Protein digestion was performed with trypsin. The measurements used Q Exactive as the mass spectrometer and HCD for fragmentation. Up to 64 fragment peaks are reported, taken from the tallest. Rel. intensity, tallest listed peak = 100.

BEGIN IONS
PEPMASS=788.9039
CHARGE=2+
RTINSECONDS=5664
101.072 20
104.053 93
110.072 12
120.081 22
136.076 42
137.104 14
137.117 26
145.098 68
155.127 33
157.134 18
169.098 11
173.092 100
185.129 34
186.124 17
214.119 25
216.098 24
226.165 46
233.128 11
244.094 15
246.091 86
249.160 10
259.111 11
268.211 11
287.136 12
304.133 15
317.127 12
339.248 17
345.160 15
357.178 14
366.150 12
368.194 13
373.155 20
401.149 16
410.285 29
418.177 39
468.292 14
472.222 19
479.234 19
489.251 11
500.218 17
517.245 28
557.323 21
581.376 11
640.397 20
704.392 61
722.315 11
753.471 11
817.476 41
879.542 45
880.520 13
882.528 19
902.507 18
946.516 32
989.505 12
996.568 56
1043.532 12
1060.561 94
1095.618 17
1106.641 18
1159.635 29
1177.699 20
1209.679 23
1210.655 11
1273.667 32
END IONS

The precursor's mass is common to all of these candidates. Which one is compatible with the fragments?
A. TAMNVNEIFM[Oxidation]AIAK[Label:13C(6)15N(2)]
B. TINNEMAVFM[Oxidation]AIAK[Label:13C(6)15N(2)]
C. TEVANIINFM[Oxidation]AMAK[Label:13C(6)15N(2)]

The answer is A. b and y ions matched in the spectrum: 15 for A, 6 for B and 2 for C.

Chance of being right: 0.99
Identified fragments:
104.053: immonium M
120.081: immonium F
137.117: y1-18
145.098: a2
155.127: y1
157.134: AI-28 internal
173.092: b2
185.129: AI internal
186.124: NV-28 internal
214.119: NV internal
216.098: NE-28 internal
226.165: y2
244.094: NE internal
246.091: MN internal
304.133: b3
317.127: AMN internal
339.248: y3
345.160: MNV internal
357.178: NEI internal
366.150: FM[Oxidation]A internal
401.149: b4-17
410.285: y4
418.177: b4
479.234: IFM[Oxidation]A internal
489.251: a5
500.218: b5-17
517.245: b5
557.323: y5
704.392: y6
753.471: y7-64
817.476: y7
946.516: y8
996.568: y9-64
1043.532: y9-17
1060.561: y9
1159.635: y10
1209.679: y11-64
1273.667: y11